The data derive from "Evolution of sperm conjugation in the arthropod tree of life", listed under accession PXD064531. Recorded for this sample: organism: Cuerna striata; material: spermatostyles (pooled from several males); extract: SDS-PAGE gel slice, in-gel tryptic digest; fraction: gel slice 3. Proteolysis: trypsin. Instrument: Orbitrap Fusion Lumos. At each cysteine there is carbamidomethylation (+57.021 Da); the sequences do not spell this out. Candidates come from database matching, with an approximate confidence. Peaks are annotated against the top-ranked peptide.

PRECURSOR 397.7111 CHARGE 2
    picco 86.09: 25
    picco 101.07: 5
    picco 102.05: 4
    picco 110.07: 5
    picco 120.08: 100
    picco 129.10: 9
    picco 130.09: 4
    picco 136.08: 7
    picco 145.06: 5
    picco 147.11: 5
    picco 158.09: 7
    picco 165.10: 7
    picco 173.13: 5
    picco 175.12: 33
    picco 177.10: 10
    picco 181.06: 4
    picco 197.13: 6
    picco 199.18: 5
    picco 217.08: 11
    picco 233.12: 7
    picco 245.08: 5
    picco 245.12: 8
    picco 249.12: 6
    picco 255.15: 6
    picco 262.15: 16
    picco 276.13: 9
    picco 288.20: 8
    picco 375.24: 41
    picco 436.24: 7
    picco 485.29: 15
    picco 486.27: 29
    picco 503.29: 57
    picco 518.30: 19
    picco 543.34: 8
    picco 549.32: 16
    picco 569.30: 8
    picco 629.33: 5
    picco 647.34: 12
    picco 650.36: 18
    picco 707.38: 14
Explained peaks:
- Q immonium, 101.07
- F immonium, 120.08
- b_2, 145.06
- y_1-NH3, 158.09
- y_1, 175.12
- y_2-NH3, 245.12
- y_2, 262.15
- FQ internal, 276.13
- y_3, 375.24
- y_4-H2O, 485.29
- y_4-NH3, 486.27
- y_4, 503.29
- y_5, 650.36
- y_6, 707.38
Proposed sequence: SGFQISR (confidence 0.99)
Error: -0.8 ppm
Explained intensity: 62%
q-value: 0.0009
From protein: DM10 domain-containing protein (g.26667, A0A1B6FBE1)
Location: 119-125